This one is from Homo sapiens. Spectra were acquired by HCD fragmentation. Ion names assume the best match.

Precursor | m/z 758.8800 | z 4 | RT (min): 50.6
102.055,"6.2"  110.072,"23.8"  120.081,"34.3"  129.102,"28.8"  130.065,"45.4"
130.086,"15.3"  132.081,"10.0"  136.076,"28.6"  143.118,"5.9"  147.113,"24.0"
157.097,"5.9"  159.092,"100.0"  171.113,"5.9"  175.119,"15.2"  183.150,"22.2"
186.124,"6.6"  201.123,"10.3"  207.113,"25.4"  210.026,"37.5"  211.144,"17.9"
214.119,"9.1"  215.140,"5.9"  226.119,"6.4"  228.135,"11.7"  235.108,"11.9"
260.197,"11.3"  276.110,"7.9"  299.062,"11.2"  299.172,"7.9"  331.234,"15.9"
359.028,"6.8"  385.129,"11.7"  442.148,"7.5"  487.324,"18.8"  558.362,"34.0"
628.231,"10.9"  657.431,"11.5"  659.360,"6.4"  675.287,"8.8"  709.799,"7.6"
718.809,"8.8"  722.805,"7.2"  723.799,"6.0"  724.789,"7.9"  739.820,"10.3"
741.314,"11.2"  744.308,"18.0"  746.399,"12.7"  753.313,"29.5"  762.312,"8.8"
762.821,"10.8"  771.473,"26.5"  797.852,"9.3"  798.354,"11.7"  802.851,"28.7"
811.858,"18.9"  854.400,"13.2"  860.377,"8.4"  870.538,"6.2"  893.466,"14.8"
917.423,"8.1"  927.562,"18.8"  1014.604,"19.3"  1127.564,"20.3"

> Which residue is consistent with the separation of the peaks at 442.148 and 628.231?
With a residue mass of 186.079, tryptophan (W) matches the gap of 186.083.

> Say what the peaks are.
102.055	immonium E
110.072	immonium H
129.102	y1-H2O+
130.086	y1-NH3+
143.118	internal IG-CO
147.113	y1+
157.097	internal GV
159.092	immonium W
171.113	internal IG
183.150	internal PL-CO
186.124	internal VN-CO
211.144	internal PL
214.119	internal VN
228.135	internal VAG
260.197	y2+
299.172	internal AGVA
331.234	y3+
385.129	b3+
442.148	b4+
487.324	y5+
558.362	y6+
628.231	b5+
657.431	y7+
675.287	b12++
709.799	b13-H2O++
718.809	b13++
741.314	b6+
753.313	b14-H2O++
771.473	y8+
802.851	b15-H2O++
811.858	b15++
854.400	b7+
860.377	b16++
870.538	y9+
927.562	y10+
1014.604	y11+

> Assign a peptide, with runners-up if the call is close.
SC[Carbamidomethyl]HGWIIGEHGDSSVPLWSGVNVAGVALK 0.99

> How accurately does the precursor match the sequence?
The theoretical value, m/z 758.8816, yields a relative error of -2.2 ppm.

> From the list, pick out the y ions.
y1, y2, y3, y5, y6, y7, y8, y9, y10 and y11.

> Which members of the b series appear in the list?
b3, b4, b5, b6, b7, b12, b13, b15 and b16.